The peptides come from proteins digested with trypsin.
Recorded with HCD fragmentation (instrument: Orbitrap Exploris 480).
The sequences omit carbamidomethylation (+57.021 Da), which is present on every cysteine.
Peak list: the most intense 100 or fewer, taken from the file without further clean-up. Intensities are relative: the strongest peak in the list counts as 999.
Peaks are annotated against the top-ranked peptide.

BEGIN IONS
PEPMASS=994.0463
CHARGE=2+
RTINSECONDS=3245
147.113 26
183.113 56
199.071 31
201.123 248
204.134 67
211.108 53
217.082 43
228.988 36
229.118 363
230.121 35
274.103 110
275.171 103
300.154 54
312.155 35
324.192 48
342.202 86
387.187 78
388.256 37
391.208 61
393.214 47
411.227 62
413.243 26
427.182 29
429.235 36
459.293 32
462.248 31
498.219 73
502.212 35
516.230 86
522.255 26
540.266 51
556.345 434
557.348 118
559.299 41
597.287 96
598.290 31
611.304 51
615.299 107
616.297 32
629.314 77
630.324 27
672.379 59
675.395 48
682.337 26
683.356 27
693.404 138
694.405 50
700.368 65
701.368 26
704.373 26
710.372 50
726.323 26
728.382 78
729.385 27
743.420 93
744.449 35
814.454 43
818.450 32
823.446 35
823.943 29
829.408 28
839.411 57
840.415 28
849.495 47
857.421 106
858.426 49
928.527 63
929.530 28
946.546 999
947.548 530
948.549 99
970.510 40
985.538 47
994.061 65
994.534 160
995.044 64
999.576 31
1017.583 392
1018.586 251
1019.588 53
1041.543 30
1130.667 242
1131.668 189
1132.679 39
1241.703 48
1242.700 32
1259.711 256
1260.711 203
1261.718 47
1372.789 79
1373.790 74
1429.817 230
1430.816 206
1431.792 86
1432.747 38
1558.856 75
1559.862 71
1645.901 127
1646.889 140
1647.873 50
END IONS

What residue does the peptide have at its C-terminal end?
Lysine (K).

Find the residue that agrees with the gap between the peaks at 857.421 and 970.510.
They sit 113.089 apart, and that matches leucine or isoleucine (L/I) (residue mass 113.084).

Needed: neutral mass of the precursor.
M = (m/z − 1.00728) × 2 = 1986.078 Da.

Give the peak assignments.
147.11 y1 +K | 204.13 y2 +G | 275.17 y3 +A | 388.26 y4 +L | 459.29 y5 +A | 556.35 y6 +P | 693.40 y7 +H | 849.50 y9 +GV | 946.55 y10 +P | 1017.58 y11 +A | 1130.67 y12 +L | 1259.71 y13 +E | 1372.79 y14 +L | 1429.82 y15 +G | 1558.86 y16 +E | 1645.90 y17 +S | 823.45 y17++ | 229.12 b2 +EV | 342.20 b3 +I | 429.24 b4 +S | 615.30 b6 +EG | 728.38 b7 +L | 857.42 b8 +E | 970.51 b9 +L | 1041.54 b10 +A | 1241.70 y13-H2O | 211.11 b2-H2O | 324.19 b3-H2O | 411.23 b4-H2O | 540.27 b5-H2O | 597.29 b6-H2O | 710.37 b7-H2O | 839.41 b8-H2O | 201.12 a2 | 985.54 precursor-NH3++ | 199.07 int. SE-H2O | 217.08 int. SE | 274.10 int. SEG | 300.15 int. EGL | 387.19 int. ISEG | 391.21 int. PGVH | 413.24 int. GLEL | 559.30 int. PGVHPA | 230.12 b2 isotope | 557.35 y6 isotope | 598.29 b6-H2O isotope | 616.30 b6 isotope | 694.41 y7 isotope | 729.39 b7 isotope | 823.94 y17++ isotope | 840.42 b8-H2O isotope | 858.43 b8 isotope | 947.55 y10 isotope | 948.55 y10 2nd isotope | 1018.59 y11 isotope | 1019.59 y11 2nd isotope | 1131.67 y12 isotope | 1132.68 y12 2nd isotope | 1242.70 y13-H2O isotope | 1260.71 y13 isotope | 1261.72 y13 2nd isotope | 1373.79 y14 isotope | 1430.82 y15 isotope | 1559.86 y16 isotope

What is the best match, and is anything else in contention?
{"EVISEGLELAPGVHPALAGK": "99%"}

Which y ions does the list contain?
y1, y2, y3, y4, y5, y6, y7, y9, y10, y11, y12, y13, y14, y15, y16 and y17.

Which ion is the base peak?
m/z 946.546 is y10: the last 10 residues (PGVHPALAGK), charge 1+.